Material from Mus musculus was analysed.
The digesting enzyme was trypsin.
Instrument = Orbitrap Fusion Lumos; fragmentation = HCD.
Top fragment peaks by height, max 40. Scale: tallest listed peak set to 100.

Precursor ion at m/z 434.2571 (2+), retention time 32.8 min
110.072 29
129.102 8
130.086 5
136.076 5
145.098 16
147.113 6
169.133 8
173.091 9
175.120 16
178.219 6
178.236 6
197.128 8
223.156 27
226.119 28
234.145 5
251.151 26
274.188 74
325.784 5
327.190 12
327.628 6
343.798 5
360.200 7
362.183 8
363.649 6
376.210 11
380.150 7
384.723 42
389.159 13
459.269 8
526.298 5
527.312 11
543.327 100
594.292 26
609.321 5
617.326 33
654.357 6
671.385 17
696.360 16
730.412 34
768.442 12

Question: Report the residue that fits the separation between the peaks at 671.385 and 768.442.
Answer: It works out to 97.057, which fits proline (P) (residue mass 97.053).

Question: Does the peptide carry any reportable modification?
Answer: No, none.

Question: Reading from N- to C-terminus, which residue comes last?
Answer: R, arginine.

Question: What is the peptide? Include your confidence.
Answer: VPQPGTLR
Reliability: 95%

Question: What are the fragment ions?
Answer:
175.120,y1 +R
543.327,y5
671.385,y6 +Q
768.442,y7 +P
384.723,y7²⁺
197.128,b2 +VP
526.298,y5-NH3
654.357,y6-NH3
327.190,y6-H2O²⁺
376.210,y7-NH3²⁺
169.133,a2